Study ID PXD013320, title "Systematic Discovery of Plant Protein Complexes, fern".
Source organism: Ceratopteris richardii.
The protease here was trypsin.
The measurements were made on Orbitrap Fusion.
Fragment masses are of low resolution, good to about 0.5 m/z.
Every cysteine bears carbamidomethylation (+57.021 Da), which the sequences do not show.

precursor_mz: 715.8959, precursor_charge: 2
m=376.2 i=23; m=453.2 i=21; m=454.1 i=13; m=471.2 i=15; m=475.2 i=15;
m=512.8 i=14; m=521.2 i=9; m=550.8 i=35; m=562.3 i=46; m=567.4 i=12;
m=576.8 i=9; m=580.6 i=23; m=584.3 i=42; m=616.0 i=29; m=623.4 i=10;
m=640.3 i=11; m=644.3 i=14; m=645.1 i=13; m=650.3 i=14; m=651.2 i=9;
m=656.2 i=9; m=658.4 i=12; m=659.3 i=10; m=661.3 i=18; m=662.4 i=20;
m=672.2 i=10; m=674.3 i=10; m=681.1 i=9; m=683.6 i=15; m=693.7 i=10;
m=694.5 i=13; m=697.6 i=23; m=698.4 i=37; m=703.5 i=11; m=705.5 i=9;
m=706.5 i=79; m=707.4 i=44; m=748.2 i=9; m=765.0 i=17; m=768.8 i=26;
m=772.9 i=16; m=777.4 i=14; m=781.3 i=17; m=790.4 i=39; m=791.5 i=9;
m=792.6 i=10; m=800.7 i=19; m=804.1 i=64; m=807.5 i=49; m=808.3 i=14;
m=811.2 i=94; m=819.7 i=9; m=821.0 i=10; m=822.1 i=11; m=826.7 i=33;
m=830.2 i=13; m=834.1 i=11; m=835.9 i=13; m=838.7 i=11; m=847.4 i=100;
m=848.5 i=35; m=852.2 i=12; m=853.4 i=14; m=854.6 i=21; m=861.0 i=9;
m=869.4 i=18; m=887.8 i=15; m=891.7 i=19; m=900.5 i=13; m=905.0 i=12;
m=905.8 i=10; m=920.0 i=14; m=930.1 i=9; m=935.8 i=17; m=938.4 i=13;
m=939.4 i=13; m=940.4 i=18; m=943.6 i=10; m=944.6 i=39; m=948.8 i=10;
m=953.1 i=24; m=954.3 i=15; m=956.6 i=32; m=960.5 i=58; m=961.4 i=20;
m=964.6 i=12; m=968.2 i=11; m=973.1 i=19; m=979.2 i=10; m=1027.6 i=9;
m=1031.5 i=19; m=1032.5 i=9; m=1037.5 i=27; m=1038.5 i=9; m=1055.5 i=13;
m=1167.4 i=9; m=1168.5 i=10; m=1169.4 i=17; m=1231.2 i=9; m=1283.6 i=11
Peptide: SLAQAIGEVSVTQK [0.99]
Theoretical neutral mass: 1429.7777 Da
Precursor error: -0.3 ppm
Bonds covered: 9 of 13
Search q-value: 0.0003
Observed mass: 1429.777 Da
Stretches of unproven order: S1-L2, A3-Q4, T12-K14
Explained peaks:
376.2: y3
453.2: b5-18
471.2: b5
475.2: y4
562.3: y5
567.4: b6-17
584.3: b6
616.0: y12(2+)
661.3: y6
790.4: y7
791.5: y7 isotope
847.4: y8
848.5: y8 isotope
869.4: b9
938.4: b10-18
956.6: b10
960.5: y9
961.4: y9 isotope
1031.5: y10
1032.5: y10 isotope
1037.5: b11-18
1038.5: b11-18 isotope
1055.5: b11